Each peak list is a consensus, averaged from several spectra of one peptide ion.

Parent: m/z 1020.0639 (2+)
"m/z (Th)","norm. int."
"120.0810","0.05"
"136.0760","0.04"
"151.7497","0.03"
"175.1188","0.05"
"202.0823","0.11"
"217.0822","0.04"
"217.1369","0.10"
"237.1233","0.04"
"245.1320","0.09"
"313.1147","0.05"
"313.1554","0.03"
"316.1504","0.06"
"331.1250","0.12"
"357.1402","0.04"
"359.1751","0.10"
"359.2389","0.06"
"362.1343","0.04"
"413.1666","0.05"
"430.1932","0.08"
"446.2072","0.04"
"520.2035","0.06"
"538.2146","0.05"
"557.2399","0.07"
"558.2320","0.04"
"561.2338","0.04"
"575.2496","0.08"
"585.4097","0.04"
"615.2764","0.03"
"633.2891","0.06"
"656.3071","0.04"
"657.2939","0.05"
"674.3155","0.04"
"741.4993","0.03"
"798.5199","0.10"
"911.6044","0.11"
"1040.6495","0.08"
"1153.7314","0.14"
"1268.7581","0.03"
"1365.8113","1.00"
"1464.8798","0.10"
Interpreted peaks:
mz,ion
175.1188,y1 +R
359.2389,y3 +AL
585.4097,y5 +LI
741.4993,y7 +GV
798.5199,y8 +G
911.6044,y9 +L
1040.6495,y10 +E
1153.7314,y11 +L
1268.7581,y12 +D
1365.8113,y13 +P
1464.8798,y14 +V
245.1320,b2 +ML
359.1751,b3 +N
446.2072,b4 +S
575.2496,b5 +E
674.3155,b6 +V
557.2399,b5-H2O
656.3071,b6-H2O
657.2939,b6-NH3
217.1369,a2
202.0823,int NS
217.0822,int SE
313.1147,int NSE-H2O
316.1504,int SEV
331.1250,int NSE
430.1932,int NSEV
Peptide: MLNSEVPDLELGGVLIALR
Match confidence: high, 99%
Modified residues: none | Backbone bonds with an ion: 14 of 18

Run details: Organism of origin: Escherichia coli. The spectra were recorded with HCD fragmentation.